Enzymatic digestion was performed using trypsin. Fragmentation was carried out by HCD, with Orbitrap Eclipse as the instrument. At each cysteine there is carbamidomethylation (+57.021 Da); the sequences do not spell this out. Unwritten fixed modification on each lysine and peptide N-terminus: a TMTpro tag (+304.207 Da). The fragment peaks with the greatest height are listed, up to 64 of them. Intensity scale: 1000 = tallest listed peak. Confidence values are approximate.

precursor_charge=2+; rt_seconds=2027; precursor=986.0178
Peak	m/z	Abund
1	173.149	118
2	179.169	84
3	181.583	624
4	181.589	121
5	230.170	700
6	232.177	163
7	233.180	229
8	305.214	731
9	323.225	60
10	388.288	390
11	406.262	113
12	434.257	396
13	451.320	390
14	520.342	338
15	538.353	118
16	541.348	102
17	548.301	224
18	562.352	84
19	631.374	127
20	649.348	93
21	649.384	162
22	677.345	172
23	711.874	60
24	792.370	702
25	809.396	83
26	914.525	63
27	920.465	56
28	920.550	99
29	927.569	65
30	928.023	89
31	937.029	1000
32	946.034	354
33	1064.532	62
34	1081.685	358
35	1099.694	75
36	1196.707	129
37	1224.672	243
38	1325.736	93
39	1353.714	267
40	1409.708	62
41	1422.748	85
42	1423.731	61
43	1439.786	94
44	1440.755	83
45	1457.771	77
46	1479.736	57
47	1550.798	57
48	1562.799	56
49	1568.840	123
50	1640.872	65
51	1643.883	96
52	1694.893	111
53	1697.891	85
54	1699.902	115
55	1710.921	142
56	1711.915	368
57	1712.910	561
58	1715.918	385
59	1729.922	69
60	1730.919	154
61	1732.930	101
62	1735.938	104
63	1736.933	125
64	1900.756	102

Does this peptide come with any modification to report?
Yes, it bears phosphorylation on S7.

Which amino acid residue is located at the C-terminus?
Lysine, i.e. K.

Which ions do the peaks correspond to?
| m/z | ion |
|---|---|
| 451.320 | y1 +K |
| 1423.731 | y6 |
| 434.257 | b1 +E |
| 548.301 | b2 +N |
| 677.345 | b3 +E |
| 792.370 | b4 +D |
| 1224.672 | b5 +K |
| 1353.714 | b6 +E |
| 520.342 | y2-H3PO4 |
| 649.384 | y3-H3PO4 |
| 1081.685 | y4-H3PO4 |
| 541.348 | y4-H3PO4 2+ |
| 1196.707 | y5-H3PO4 |
| 1422.748 | b7-H3PO4 |
| 711.874 | b7-H3PO4 2+ |
| 406.262 | a1 |
| 649.348 | a3 |
| 937.029 | precursor-H3PO4 2+ |
| 562.352 | internal-KE |
| 305.214 | whole tag |

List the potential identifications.
ENEDKES(ph)K
Confidence: 99%
Other contenders: none found

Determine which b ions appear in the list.
b1, b2, b3, b4, b5 and b6.

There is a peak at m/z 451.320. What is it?
The peak at m/z 451.320 is the ion y1, which here means the last residue (K), charge 1+.

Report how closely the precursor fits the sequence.
The theoretical value, m/z 986.0162, yields a relative error of +1.6 ppm.

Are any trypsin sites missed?
1, after K5.